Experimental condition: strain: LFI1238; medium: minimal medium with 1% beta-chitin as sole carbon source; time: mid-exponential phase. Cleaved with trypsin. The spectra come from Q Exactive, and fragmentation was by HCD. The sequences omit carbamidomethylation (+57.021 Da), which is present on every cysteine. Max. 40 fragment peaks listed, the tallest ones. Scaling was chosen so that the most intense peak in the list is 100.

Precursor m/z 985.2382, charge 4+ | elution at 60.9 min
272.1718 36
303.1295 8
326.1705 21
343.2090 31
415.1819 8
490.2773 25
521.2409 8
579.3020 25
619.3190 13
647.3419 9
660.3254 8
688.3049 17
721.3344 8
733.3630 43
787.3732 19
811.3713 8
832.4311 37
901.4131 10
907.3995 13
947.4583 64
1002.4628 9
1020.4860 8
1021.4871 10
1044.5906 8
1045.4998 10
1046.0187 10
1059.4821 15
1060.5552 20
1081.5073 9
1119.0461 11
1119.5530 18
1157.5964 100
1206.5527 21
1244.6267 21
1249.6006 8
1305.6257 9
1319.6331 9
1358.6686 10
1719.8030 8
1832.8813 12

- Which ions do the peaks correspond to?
  y2 +PR at 272.1718, y3 +A at 343.2090, y4 +F at 490.2773, y5 +E at 619.3190, y6 +N at 733.3630, y7 +V at 832.4311, y8 +D at 947.4583, y10 +PI at 1157.5964, y10++ at 579.3020, y11 +S at 1244.6267, y12 +N at 1358.6686, b7 at 688.3049, b8 +V at 787.3732, b9 +N at 901.4131, b10 +T at 1002.4628, b11 +G at 1059.4821, b12 +F at 1206.5527, b13 +V at 1305.6257, b17 at 1719.8030, b18 +L at 1832.8813, b21++ +KEF at 1119.0461, b11-H2O++ at 521.2409, internal TNS at 303.1295, internal PID at 326.1705, internal VDAE at 415.1819, b21++ isotope at 1119.5530

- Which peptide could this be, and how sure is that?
  VSGHSGYVNTGFVDAEVLKEFLETNSPIDVNEFAPR, probability 99%

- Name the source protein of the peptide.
  5'-nucleotidase (nutA, B6EHI5), residues 512 to 547.

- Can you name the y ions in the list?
  y2, y3, y4, y5, y6, y7, y8, y10, y11 and y12.

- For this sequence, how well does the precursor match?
  The error is +1.7 ppm, given a calculated m/z of 985.2365.

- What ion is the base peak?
  The peak at m/z 1157.5964 belongs to y10, i.e. the last 10 residues (PIDVNEFAPR), charge 1+.